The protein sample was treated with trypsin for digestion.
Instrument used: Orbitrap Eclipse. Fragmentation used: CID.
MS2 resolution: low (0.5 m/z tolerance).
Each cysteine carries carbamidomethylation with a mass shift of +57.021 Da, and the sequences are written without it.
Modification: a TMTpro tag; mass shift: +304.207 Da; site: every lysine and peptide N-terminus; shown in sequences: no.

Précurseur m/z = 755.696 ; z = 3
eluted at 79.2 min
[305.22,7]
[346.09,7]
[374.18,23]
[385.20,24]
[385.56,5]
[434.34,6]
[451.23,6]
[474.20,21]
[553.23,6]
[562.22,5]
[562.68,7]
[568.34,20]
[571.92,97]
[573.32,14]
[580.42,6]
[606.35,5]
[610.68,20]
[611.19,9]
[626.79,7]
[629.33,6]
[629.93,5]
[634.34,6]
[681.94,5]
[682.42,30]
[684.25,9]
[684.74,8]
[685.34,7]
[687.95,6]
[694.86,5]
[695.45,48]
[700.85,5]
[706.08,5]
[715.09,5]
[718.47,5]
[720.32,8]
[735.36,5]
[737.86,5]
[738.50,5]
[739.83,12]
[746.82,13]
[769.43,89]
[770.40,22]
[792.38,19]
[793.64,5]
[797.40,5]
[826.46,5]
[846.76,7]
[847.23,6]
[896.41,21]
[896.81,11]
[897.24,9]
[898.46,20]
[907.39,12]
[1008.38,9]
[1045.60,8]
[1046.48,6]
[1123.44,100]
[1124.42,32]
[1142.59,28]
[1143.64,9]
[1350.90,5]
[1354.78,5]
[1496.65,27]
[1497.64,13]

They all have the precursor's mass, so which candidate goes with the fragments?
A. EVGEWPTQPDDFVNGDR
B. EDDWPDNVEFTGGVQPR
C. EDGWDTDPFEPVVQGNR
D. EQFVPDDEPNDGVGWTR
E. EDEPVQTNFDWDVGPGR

Choice C (EDGWDTDPFEPVVQGNR).

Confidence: confident, 99%
Peak labels: y3 = 346.09; y7++ = 385.20; b1 = 434.34; y4 = 474.20; y10++ = 571.92; y5 = 573.32; b3 = 606.35; b8++ = 610.68; y11++ = 629.33; b9++ = 684.25; b10-H2O++ = 739.83; y7 = 769.43; y7 13C = 770.40; b4 = 792.38; b11++ = 797.40; b13++ = 896.41; y8 = 898.46; b5 = 907.39; b6 = 1008.38; y9 = 1045.60; y9 13C = 1046.48; b7 = 1123.44; b7 13C = 1124.42; y10 = 1142.59; y10 13C = 1143.64; b10 = 1496.65; b10 13C = 1497.64